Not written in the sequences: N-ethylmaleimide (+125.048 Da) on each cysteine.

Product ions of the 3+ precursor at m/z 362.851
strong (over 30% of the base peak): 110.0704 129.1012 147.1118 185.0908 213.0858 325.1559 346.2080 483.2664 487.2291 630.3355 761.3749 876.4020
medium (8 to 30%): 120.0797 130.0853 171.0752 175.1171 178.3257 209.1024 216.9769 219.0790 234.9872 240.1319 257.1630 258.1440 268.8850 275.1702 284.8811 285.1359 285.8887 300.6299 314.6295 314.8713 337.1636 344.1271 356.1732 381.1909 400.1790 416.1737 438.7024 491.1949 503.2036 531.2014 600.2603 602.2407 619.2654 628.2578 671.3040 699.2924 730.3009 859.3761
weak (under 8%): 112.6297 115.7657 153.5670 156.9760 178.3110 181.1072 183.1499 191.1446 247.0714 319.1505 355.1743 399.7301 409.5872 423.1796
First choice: IPDMFHAQK (0.99)
Elemental formula: C49H75N13O13S
Theoretical neutral mass: 1085.5328 Da
Matched intensity: 73%
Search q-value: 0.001
Order not shown by the fragments: none
Assignments:
m/z 147.1118: y1 +K
m/z 275.1702: y2 +Q
m/z 346.2080: y3 +A
m/z 483.2664: y4 +H
m/z 630.3355: y5 +F
m/z 761.3749: y6 +M
m/z 381.1909: y6^2+
m/z 876.4020: y7 +D
m/z 438.7024: y7^2+
m/z 487.2291: y8^2+ +P
m/z 325.1559: y8^3+
m/z 129.1012: y1-H2O
m/z 130.0853: y1-NH3
m/z 258.1440: y2-NH3
m/z 859.3761: y7-NH3
m/z 183.1499: a2
m/z 181.1072: internal HA-CO
m/z 185.0908: internal PD-CO
m/z 209.1024: internal HA
m/z 213.0858: internal PD
m/z 285.1359: internal FH
m/z 337.1636: internal HAQ
m/z 344.1271: internal PDM
m/z 356.1732: internal FHA
m/z 416.1737: internal MFH
m/z 491.1949: internal PDMF
m/z 531.2014: internal DMFH
m/z 628.2578: internal PDMFH
m/z 699.2924: internal PDMFHA
m/z 110.0704: imm. H
m/z 120.0797: imm. F

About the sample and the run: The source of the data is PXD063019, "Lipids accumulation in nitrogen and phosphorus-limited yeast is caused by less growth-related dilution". The study's record names Yarrowia lipolytica and Rhodotorula toruloides. Sample details: strain: IFO0880; material: cells; method: label-free data-dependent acquisition, Orbitrap Fusion Lumos. The proteins were cleaved with trypsin. The experiment used HCD for fragmentation.